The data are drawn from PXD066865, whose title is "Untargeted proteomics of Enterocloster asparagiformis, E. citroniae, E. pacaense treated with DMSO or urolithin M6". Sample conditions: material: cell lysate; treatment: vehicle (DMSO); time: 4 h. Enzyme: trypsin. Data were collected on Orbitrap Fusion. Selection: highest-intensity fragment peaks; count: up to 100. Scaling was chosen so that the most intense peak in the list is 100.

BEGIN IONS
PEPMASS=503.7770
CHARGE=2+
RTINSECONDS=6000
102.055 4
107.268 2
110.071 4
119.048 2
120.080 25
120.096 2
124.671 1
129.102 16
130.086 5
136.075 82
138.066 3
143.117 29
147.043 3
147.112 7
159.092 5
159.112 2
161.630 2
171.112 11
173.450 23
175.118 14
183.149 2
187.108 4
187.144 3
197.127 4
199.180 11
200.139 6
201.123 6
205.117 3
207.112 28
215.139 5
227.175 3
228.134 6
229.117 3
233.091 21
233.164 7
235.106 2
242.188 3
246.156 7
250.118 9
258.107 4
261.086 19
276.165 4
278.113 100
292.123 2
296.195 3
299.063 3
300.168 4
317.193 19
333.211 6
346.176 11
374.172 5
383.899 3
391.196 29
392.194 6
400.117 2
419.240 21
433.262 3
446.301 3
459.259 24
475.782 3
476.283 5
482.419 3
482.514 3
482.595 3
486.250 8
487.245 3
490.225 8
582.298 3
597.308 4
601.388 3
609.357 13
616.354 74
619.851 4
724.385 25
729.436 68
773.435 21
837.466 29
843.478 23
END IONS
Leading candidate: YNLIWAAR
Confidence: confident, 99%
Error: -0.2 ppm | Share of listed intensity explained: 51% | Bond coverage: 6 of 7 | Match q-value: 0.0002 | Protein match: Glycosyl hydrolase family 65 central catalytic domain protein (CLOSTASPAR_01595, C0CX74) | Protein positions: 509-516 | Order not fixed by the main ion series: I4-W5
Matched peaks: b2 (278.113) | Y immonium (136.075) | y5 (616.354) | y6 (729.436) | b3 (391.196) | y7 (843.478) | b2-NH3 (261.086) | y3 (317.193) | y1 (175.118) | LI-CO internal (199.180) | a2 (250.118) | y2 (246.156) | NL-CO internal (200.139) | NL internal (228.134) | b3-NH3 (374.172) | W immonium (159.092) | y3-NH3 (300.168) | LI internal (227.175)